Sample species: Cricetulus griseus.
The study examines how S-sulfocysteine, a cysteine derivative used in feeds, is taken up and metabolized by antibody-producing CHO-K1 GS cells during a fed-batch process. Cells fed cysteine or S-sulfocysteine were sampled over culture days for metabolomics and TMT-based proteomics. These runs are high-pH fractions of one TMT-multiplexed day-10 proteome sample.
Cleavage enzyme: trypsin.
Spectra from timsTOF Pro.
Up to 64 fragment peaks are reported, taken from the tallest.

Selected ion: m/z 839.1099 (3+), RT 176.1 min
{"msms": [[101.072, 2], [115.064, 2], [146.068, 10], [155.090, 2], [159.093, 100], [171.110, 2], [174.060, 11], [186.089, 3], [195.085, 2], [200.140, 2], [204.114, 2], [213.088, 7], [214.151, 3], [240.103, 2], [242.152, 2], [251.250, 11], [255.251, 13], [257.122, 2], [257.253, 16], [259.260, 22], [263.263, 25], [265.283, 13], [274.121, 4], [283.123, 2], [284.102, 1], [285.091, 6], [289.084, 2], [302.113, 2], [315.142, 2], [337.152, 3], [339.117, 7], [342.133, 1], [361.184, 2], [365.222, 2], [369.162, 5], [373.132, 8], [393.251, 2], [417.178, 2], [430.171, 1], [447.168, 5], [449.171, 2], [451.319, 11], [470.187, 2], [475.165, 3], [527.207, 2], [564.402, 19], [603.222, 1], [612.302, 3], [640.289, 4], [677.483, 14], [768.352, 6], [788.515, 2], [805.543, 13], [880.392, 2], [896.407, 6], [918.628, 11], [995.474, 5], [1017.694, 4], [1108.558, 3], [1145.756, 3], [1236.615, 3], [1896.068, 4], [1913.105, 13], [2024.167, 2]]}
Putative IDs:
1. [+42.0106]-MDWQPDEQGLQQVLQLLK[+304.2071], probability 99%
Modified residues: acetylation on the N-terminus and a TMTpro tag on K18
Molecular formula: C106[13C]7H180N26[15N]2O34S
Monoisotopic mass: 2514.3113 Da
Matched intensity: 55%
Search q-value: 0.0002
Measured neutral mass: 2514.308 Da
Ion assignments: 451.319 y1; 564.402 y2; 677.483 y3; 805.543 y4; 918.628 y5; 1017.694 y6; 1145.756 y7; 1913.105 y14; 174.060 b1; 289.084 b2; 475.165 b3; 603.222 b4; 788.515 y4-NH3; 1896.068 y14-NH3; 447.168 a3; 213.088 internal PD; 257.122 internal QQ; 302.113 internal DW; 315.142 internal WQ; 373.132 internal DEQ; 430.171 internal DWQ; 470.187 internal QPDE; 527.207 internal PDEQG; 640.289 internal PDEQGL; 101.072 immonium Q; 159.093 immonium W